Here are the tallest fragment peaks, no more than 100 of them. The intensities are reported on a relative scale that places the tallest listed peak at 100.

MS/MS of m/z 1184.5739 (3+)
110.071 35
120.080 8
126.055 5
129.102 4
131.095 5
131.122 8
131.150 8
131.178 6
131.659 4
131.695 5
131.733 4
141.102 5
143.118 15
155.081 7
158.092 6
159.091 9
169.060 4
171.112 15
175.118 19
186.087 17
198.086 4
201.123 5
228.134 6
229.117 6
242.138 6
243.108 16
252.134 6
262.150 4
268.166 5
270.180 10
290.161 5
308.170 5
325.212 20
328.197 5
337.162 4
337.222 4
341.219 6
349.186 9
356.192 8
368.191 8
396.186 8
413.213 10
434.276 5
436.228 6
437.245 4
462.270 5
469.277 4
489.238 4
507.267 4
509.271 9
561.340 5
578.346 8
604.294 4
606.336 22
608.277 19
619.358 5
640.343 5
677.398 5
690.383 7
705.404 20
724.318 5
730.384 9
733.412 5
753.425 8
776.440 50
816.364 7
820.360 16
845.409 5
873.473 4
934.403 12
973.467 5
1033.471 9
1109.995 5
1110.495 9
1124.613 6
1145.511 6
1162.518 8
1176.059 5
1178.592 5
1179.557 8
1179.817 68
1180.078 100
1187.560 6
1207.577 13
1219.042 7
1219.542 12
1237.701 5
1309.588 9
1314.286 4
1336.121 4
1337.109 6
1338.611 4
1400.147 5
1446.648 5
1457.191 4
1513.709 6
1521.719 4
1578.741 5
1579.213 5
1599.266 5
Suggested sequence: (+57.02)-AGGLGLNLQSADTVIIFDSDWNPHQDLQAQDR, 0.35
Explained peaks: H immonium 110.07; F immonium 120.08; a2 158.09; W immonium 159.09; y1 175.12; b2 186.09; internal GGL 228.13; b3 243.11; a4 328.20; internal LNL 341.22; b4 356.19; b5 413.21; internal LNLQ 469.28; y4 489.24; y10(2+) 604.29; b7 640.34; y6 730.38; b8 753.43; y7 845.41; y8 973.47; y10 1207.58; y23(2+) 1336.12; y24(2+) 1400.15; y26(2+) 1513.71

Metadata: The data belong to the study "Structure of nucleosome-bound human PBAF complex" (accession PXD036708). Sample origin: Homo sapiens. Conditions of this sample: strain: Expi293F; material: purified recombinant PBAF complex bound to acetylated nucleosome; treatment: DSS cross-linking with ADP-BeF3. The digesting enzyme was trypsin. Recorded with HCD fragmentation (instrument: Q Exactive).